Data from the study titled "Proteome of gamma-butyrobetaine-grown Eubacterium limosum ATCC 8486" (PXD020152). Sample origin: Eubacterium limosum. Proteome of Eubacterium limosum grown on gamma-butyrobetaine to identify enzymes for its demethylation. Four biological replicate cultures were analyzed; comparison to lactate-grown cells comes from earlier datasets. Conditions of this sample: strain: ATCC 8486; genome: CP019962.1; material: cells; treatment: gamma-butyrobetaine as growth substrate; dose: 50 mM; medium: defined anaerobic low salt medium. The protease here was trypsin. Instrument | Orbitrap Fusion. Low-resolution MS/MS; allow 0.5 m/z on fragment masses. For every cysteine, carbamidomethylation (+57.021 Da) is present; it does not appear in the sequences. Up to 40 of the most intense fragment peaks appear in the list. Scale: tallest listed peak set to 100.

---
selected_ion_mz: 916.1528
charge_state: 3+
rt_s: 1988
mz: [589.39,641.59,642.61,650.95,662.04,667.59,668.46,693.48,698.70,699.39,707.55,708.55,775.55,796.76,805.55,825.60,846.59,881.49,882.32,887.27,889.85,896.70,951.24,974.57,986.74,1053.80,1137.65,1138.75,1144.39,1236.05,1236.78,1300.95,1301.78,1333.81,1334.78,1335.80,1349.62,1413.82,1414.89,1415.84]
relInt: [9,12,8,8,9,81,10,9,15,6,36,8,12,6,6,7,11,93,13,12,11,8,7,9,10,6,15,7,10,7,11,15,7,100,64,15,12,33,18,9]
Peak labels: 589.39 y5, 775.55 y7, 846.59 y8, 974.57 y9, 1137.65 y10, 1236.78 y11, 1333.81 y12, 667.59 y12++, 896.70 y17++, 1053.80 y20++, 641.59 b6, 1413.82 b14, 707.55 b14++, 805.55 b16++, 887.27 b17++, 951.24 b18++, 986.74 b19++, 1144.39 b22++, 698.70 b14-H2O++, 1300.95 b25++ or y25-H2O++, 1138.75 y10 isotope, 1334.78 y12 isotope, 1414.89 b14 isotope
Leading candidate: KQSLAISNIAAGCVPVYQASVEAIEK (0.99)
Modified residues: only the fixed ones | Elemental formula: C120H200N32O39S | Precursor mass error: -0.2 ppm | Bond coverage: 10 of 25 | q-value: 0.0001 | Precursor neutral mass: 2745.437 Da